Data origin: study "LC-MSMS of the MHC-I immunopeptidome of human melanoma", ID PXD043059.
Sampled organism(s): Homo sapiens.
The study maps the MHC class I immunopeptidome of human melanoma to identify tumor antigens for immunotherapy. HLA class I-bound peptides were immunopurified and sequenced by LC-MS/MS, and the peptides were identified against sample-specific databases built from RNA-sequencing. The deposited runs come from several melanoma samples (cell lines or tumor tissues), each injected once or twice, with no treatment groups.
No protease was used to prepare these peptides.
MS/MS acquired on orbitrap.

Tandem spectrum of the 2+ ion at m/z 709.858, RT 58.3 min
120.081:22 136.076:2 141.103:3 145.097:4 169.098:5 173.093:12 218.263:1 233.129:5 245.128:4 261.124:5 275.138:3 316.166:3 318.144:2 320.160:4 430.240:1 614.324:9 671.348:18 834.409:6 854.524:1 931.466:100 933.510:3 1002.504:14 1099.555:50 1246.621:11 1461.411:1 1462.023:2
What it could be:
  TAFPAPYGPSPASR: confident
PTMs: none; Elemental formula: C65H95N17O19; Theoretical neutral mass: 1417.6990 Da; Share of listed intensity explained: 96%; From protein: TAF6-like RNA polymerase II p300/CBP-associated factor-associated factor 65 kDa subunit 6L (TAF6L, Q9Y6J9); Location: 580-593; Measured neutral mass: 1417.701 Da
Annotation:
- y4, 430.240
- y6, 614.324
- y7, 671.348
- y8, 834.409
- y9, 931.466
- y10, 1002.504
- y11, 1099.555
- y12, 1246.621
- b2, 173.093
- b3, 320.160
- y2-17, 245.128
- y3-17, 316.166
- a2, 145.097
- int. PA-28, 141.103
- int. PA, 169.098
- int. PY-28, 233.129
- int. PY, 261.124
- int. PYG, 318.144
- imm(F), 120.081
- imm(Y), 136.076